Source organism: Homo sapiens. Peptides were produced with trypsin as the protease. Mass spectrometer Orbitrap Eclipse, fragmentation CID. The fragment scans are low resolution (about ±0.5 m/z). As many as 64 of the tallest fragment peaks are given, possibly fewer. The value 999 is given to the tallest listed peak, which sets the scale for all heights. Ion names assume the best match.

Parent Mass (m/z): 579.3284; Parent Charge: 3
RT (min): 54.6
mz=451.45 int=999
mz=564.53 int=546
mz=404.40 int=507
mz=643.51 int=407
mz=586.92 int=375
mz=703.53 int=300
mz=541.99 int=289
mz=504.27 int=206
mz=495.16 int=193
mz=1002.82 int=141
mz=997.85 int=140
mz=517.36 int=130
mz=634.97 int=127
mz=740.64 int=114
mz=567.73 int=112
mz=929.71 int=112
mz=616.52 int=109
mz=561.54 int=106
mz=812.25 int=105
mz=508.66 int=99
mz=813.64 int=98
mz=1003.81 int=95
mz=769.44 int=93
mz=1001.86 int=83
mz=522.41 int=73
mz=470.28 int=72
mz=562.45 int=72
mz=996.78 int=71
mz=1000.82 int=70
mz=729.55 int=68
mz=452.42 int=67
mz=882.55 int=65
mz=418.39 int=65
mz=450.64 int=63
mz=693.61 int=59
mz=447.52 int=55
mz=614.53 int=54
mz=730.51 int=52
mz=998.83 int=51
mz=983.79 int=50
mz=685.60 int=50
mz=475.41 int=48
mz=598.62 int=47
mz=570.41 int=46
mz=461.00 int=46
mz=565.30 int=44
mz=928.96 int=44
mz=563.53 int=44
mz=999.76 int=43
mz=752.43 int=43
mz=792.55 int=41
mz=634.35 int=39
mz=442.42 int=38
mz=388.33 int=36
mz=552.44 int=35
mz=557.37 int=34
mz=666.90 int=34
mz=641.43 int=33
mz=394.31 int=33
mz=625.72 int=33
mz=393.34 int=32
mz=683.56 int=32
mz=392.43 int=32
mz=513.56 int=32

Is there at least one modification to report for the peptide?
Affirmative: a TMTpro tag on the N-terminus and a TMTpro tag on K10.

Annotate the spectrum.
451.45  y1
564.53  y2
693.61  y3
517.36  y6(2+)
404.40  b1
616.52  b3
703.53  b4
929.71  b6
522.41  b7(2+)
586.92  b8(2+)
643.51  b9(2+)
452.42  y1+i

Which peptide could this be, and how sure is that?
[+304.2071]-VPDSPENELK[+304.2071] (prob. 0.99)

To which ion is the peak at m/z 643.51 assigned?
The m/z 643.51 peak is b9(2+), meaning the first 9 residues (VPDSPENEL), charge 2+.